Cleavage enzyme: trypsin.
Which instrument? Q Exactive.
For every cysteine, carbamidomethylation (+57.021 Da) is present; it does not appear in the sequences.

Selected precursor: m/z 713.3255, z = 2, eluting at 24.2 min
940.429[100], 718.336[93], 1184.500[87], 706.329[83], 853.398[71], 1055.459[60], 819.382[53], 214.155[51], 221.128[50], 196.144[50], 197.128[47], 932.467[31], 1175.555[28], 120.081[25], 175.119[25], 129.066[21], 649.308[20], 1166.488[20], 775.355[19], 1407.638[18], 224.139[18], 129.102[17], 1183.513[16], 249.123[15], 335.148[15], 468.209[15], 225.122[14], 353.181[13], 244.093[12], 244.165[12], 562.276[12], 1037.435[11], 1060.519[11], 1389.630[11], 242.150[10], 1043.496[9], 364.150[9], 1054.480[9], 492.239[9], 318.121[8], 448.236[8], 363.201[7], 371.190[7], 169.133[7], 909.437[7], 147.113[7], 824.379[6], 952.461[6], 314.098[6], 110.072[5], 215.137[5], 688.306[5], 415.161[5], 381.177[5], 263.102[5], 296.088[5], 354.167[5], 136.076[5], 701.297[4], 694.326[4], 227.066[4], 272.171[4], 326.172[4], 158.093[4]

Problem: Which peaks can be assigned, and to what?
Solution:
175.12 → y1+ +R
335.15 → y2+ +C
448.24 → y3+ +I
562.28 → y4+ +N
649.31 → y5+ +S
706.33 → y6+ +G
853.40 → y7+ +F
940.43 → y8+ +S
1055.46 → y9+ +N[Deamidated]
1184.50 → y10+ +E
242.15 → b2+ +QI
371.19 → b3+ +E
158.09 → y1-NH3+
318.12 → y2-NH3+
1166.49 → y10-H2O+
224.14 → b2-H2O+
225.12 → b2-NH3+
353.18 → b3-H2O+
354.17 → b3-NH3+
468.21 → b4-H2O+
214.16 → a2+
120.08 → F immonium

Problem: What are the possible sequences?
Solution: QIEN[Deamidated]SFGSNICR
Certainty: 99%

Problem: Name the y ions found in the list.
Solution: y1, y2, y3, y4, y5, y6, y7, y8, y9 and y10.